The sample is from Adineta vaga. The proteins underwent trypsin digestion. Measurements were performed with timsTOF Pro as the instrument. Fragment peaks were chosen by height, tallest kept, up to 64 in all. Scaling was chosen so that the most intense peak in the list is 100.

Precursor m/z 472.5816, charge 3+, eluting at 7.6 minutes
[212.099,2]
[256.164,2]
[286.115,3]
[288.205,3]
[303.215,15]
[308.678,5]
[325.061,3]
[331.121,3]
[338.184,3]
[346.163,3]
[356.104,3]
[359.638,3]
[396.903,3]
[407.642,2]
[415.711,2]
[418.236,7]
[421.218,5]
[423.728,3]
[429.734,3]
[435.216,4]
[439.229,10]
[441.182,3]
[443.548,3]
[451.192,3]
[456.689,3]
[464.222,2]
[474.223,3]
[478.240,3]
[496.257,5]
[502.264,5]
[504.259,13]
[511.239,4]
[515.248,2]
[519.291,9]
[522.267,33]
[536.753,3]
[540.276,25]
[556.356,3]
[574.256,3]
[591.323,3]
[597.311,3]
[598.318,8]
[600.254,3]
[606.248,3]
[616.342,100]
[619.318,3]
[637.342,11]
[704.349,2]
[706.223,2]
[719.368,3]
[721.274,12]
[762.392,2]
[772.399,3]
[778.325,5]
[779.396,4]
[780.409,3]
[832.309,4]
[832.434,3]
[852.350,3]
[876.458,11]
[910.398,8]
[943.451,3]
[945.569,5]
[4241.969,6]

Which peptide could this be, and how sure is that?
HVTTTPYPTDKR (prob. 99%)

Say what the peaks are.
303.22 [y2], 308.68 [y5++], 338.18 [b3], 418.24 [y3], 421.22 [b4-H2O], 429.73 [y7-H2O++], 439.23 [b4], 502.26 [y4-NH3], 519.29 [y4], 522.27 [b5-H2O], 540.28 [b5], 616.34 [y5], 619.32 [b6-H2O], 637.34 [b6], 762.39 [y6-NH3], 779.40 [y6], 876.46 [y7]

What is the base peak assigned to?
m/z 616.342 is y5: the last 5 residues (PTDKR), charge 1+.

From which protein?
RNA-binding protein 26 (EDS130_LOCUS17860, A0A813ZQL5, Adineta ricciae), residues 291 to 302 (other genes whose proteins hold it: 1).

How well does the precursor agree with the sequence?
The theoretical value, m/z 472.5808, yields a relative error of +1.8 ppm.